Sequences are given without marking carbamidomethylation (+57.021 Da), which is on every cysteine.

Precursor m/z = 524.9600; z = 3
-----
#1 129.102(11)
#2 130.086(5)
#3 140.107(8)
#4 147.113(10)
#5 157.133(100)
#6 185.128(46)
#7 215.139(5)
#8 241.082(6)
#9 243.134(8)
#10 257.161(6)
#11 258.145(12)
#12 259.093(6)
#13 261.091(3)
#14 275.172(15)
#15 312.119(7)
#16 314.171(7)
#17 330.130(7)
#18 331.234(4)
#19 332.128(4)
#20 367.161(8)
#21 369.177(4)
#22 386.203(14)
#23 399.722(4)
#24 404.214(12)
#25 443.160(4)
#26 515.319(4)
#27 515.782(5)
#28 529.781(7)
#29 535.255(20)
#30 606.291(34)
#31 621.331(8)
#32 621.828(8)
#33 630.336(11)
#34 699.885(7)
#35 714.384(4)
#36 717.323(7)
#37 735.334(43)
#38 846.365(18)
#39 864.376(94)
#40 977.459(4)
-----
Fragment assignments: 147.113 y1; 331.234 y2; 515.319 y4; 399.722 b6(2+); 529.781 b8(2+); 621.828 b10(2+); 129.102 y1-H2O; 130.086 y1-NH3; 699.885 y11-H2O(2+)
Top hit: RRPQPYPYPSK[Propionyl]K 40%
Measured neutral mass: 1571.858 Da

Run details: Species in the dataset: Escherichia coli and Homo sapiens. Conditions of this sample: strain: A549; material: cells; treatment: no fixation; dose: 1 mM labeling reagent; time: 30 min labeling; medium: Ham's F-12K with 10% FBS. The protein sample was treated with trypsin for digestion. MS/MS on Orbitrap Eclipse, fragmentation by HCD.